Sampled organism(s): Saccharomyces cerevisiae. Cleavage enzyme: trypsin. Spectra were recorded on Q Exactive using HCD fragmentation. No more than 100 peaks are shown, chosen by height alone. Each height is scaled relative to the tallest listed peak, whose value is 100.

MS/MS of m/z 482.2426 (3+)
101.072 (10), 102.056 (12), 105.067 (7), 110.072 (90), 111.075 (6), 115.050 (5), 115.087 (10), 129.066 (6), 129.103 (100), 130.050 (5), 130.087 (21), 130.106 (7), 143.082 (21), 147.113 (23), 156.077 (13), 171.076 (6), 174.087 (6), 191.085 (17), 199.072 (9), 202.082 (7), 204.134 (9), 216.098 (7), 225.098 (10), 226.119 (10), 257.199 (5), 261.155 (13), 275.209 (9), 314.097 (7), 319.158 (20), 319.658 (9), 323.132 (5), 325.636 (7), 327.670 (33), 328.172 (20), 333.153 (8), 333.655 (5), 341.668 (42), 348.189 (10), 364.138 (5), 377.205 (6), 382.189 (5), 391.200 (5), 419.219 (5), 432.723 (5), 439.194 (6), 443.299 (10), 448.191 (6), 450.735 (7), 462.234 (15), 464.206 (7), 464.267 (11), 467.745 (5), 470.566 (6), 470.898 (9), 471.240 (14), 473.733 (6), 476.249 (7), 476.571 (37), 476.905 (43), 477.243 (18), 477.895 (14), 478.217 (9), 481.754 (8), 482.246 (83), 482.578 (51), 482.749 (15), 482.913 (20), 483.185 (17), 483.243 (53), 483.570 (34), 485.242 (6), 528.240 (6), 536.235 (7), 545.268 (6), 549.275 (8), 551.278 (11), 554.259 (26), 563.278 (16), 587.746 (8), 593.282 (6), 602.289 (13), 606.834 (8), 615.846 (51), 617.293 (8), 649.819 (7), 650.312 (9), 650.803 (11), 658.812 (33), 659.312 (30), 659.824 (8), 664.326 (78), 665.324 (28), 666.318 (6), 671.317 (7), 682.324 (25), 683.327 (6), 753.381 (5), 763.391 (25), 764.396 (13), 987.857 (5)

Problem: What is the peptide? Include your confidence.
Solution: KNTNSHVTTNSGGK
Est. probability: 99%

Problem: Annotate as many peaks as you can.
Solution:
m/z 147.113: y_1
m/z 204.134: y_2
m/z 261.155: y_3
m/z 348.189: y_4
m/z 462.234: y_5
m/z 563.278: y_6
m/z 664.326: y_7
m/z 763.391: y_8
m/z 450.735: y_9^2
m/z 551.278: y_11^2
m/z 658.812: y_13^2
m/z 545.268: b_5
m/z 682.324: b_6
m/z 341.668: b_6^2
m/z 391.200: b_7^2
m/z 549.275: b_10^2
m/z 649.819: b_13^2
m/z 129.103: y_1-18
m/z 130.087: y_1-17
m/z 485.242: y_10-18^2
m/z 593.282: y_12-17^2
m/z 650.312: y_13-17^2
m/z 226.119: b_2-17
m/z 528.240: b_5-17
m/z 333.153: b_6-17^2
m/z 382.189: b_7-18^2
m/z 432.723: b_8-18^2
m/z 476.571: p-17^3
m/z 482.246: p^3
m/z 115.050: int. GG
m/z 174.087: int. NS-28
m/z 202.082: int. NS
m/z 216.098: int. NT
m/z 225.098: int. SH
m/z 110.072: H immonium
m/z 111.075: H immonium isotope
m/z 130.106: y_1-18 isotope
m/z 333.655: b_6-17^2 isotope
m/z 476.905: p-17^3 isotope
m/z 477.243: p-17^3 2nd isotope
m/z 482.578: p^3 isotope
m/z 482.913: p^3 2nd isotope
m/z 659.312: y_13^2 isotope
m/z 665.324: y_7 isotope
m/z 683.327: b_6 isotope
m/z 764.396: y_8 isotope

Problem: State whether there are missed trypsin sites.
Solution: The sequence shows 1: after K1.

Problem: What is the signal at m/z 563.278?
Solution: m/z 563.278 is identified as y_6, representing the last 6 residues (TNSGGK), charge 1+.